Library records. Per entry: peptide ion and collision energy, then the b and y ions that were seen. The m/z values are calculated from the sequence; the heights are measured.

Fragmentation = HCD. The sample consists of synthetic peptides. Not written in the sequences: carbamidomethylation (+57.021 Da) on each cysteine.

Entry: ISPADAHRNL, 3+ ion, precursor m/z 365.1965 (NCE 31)
132.102 [30] (y1)
201.123 [170] (b2)
246.145 [20] (y2)
270.156 [140] (y4^2)
305.675 [140] (y5^2)
363.188 [130] (y6^2)
398.707 [200] (y7^2)
402.246 [220] (y3)
424.722 [20] (b8^2)
447.233 [340] (y8^2)
490.749 [60] (y9^2)
539.305 [390] (y4)
610.342 [800] (y5)
725.369 [820] (y6)
796.406 [1000] (y7)
893.459 [30] (y8)

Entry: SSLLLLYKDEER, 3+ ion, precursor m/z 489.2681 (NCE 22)
175.071 [190] (b2)
288.155 [50] (b3)
304.162 [30] (y2)
338.667 [20] (y5^2)
401.239 [30] (b4)
420.198 [50] (y6^2)
433.204 [10] (y3)
476.740 [130] (y7^2)
514.324 [20] (b5)
533.282 [340] (y8^2)
548.231 [30] (y4)
589.824 [570] (y9^2)
646.366 [1000] (y10^2)
676.326 [20] (y5)
689.882 [240] (y11^2)
839.389 [30] (y6)
952.473 [10] (y7)

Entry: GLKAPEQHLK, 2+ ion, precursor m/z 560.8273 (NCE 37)
147.113 [130] (y1)
171.113 [100] (b2)
260.197 [100] (y2)
299.208 [50] (b3)
370.245 [520] (b4)
376.208 [120] (y6^2)
397.256 [250] (y3)
411.727 [20] (y7^2)
431.233 [50] (b8^2)
475.775 [80] (y8^2)
525.314 [120] (y4)
654.357 [70] (y5)
724.399 [70] (b7)
751.410 [1000] (y6)
822.447 [520] (y7)
861.458 [40] (b8)
950.542 [110] (y8)

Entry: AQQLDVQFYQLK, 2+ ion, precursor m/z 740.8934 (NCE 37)
147.113 [200] (y1)
200.103 [1000] (b2)
260.197 [310] (y2)
328.162 [410] (b3)
388.255 [230] (y3)
441.246 [40] (b4)
551.319 [350] (y4)
556.273 [20] (b5)
698.387 [230] (y5)
826.446 [110] (y6)
925.514 [100] (y7)
1040.541 [130] (y8)
1153.625 [70] (y9)
1281.684 [20] (y10)

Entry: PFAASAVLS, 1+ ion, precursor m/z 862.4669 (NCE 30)
245.128 [210] (b2)
316.166 [990] (b3)
387.203 [880] (b4)
474.235 [550] (b5)
545.272 [1000] (b6)
644.340 [880] (b7)

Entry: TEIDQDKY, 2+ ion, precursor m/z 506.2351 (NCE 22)
182.081 [110] (y1)
231.098 [740] (b2)
310.176 [30] (y2)
344.182 [90] (b3)
391.190 [50] (y6^2)
415.698 [20] (b7^2)
425.203 [30] (y3)
455.711 [20] (y7^2)
459.209 [30] (b4)
553.262 [70] (y4)
587.267 [20] (b5)
668.289 [340] (y5)
702.294 [40] (b6)
781.373 [1000] (y6)
830.389 [70] (b7)
910.415 [60] (y7)

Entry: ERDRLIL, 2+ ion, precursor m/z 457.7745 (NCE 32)
132.102 [670] (y1)
245.186 [200] (y2)
279.143 [518] (b4^2)
286.151 [82] (b2)
335.685 [435] (b5^2)
392.227 [647] (b6^2)
393.253 [1000] (y6^2)
401.178 [459] (b3)
514.371 [259] (y4)
629.398 [247] (y5)
670.363 [376] (b5)

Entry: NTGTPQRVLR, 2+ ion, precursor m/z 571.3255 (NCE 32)
175.119 [1000] (y1)
216.098 [521] (b2)
273.119 [115] (b3)
288.203 [73] (y2)
374.167 [188] (b4)
384.746 [229] (y6^2)
387.271 [115] (y3)
435.269 [62] (y7^2)
463.780 [177] (y8^2)
514.304 [208] (y9^2)
755.379 [73] (b7)
768.484 [208] (y6)
854.448 [115] (b8)
926.553 [83] (y8)
967.532 [604] (b9)

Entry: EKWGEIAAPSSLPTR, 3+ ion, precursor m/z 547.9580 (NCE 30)
175.119 [30] (y1)
187.113 [30] (y3^2)
258.145 [20] (b2)
372.190 [20] (b6^2)
373.219 [310] (y3)
379.214 [1000] (y7^2)
407.708 [40] (b7^2)
414.732 [70] (y8^2)
443.227 [20] (b8^2)
486.303 [60] (y4)
501.246 [10] (b4)
573.336 [200] (y5)
630.288 [40] (b5)
660.367 [280] (y6)
743.372 [40] (b6)
757.420 [590] (y7)
814.409 [80] (b7)
828.457 [60] (y8)
885.446 [90] (b8)
899.495 [20] (y9)

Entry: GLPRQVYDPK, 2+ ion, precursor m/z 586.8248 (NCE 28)
147.113 [40] (y1)
244.166 [750] (y2)
501.772 [20] (y8^2)
651.394 [10] (b6)
814.457 [20] (b7)
929.484 [1000] (b8)
1002.537 [10] (y8)